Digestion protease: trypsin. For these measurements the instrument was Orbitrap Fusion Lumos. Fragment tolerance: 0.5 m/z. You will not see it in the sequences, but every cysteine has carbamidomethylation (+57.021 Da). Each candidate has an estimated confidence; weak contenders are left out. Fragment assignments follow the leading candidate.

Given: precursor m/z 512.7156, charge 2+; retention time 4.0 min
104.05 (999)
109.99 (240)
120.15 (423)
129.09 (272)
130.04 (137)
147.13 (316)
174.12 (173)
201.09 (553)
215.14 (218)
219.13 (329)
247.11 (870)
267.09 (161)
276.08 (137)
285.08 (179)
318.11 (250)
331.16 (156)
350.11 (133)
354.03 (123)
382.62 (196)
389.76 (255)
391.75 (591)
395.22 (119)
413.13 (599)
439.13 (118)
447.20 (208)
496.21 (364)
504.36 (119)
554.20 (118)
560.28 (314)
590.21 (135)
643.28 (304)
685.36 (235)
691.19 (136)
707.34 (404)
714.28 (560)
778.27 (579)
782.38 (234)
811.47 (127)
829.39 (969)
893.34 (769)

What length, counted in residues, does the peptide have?
The peptide is 8 residues long.

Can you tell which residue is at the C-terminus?
K, that is, lysine.

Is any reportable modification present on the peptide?
Reportable modification: yes; oxidation on M5.

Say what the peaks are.
247.11 is b2 | 893.34 is y7 | 413.13 is y3 | 778.27 is y6 | 120.15 is immonium F | 707.34 is y5 | 219.13 is a2 | 147.13 is y1 | 560.28 is y4 | 129.09 is y1-H2O | 389.76 is y6 2+ | 318.11 is b3 | 109.99 is immonium H | 447.20 is b4-H2O or y7 2+ | 276.08 is y2 | 395.22 is y3-H2O

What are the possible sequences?
1) MDAFM[Oxidation]HEK - near certain

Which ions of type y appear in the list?
y1, y2, y3, y4, y5, y6 and y7.